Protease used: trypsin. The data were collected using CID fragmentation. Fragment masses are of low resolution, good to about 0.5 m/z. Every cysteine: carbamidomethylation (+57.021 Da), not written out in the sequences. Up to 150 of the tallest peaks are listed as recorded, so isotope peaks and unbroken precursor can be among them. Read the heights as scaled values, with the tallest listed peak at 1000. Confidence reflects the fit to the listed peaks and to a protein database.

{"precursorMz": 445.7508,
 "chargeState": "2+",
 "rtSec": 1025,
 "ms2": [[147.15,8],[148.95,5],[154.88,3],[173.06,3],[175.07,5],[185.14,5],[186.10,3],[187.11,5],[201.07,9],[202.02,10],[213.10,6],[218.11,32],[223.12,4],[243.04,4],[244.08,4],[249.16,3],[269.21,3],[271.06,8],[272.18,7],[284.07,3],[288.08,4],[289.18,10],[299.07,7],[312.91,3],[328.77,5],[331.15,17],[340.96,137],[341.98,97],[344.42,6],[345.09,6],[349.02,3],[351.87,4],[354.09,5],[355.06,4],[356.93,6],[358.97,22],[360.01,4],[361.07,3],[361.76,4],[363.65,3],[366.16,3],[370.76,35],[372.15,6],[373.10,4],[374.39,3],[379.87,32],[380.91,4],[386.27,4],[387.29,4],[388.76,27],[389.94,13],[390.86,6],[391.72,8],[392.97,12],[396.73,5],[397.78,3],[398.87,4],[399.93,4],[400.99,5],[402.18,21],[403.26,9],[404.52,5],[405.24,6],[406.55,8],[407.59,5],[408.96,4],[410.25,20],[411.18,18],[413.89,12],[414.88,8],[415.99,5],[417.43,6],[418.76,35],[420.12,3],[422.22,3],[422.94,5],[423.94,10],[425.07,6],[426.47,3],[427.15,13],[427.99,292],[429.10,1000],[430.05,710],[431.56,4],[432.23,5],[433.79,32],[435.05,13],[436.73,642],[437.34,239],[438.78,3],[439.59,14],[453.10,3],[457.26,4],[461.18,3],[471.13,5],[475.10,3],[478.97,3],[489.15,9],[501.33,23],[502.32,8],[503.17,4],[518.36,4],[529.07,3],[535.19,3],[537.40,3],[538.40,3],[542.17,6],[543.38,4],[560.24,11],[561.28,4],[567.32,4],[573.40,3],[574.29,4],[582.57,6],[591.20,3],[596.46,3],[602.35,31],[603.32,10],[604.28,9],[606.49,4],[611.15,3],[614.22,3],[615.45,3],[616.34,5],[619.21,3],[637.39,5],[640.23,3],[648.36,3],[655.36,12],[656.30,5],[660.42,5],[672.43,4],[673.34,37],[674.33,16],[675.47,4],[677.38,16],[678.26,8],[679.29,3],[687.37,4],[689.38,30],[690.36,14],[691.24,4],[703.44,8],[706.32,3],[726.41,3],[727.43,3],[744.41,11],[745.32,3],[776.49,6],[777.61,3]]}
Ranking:
1. GGSSTVAIAK (near certain)
Share of listed intensity explained: 22% | Backbone bonds with an ion: 6 of 9 | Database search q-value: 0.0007
Peak annotations: parent-H2O²⁺ = 436.73, b8 = 673.34, y8-H2O²⁺ = 379.87, y2 = 218.11, y6 = 602.35, y7 = 689.38, y8²⁺ = 388.76, y5 = 501.33, y4 = 402.18, b8 iso1 = 674.33, y7 iso1 = 690.36, y6 iso1 = 603.32, y5 iso1 = 502.32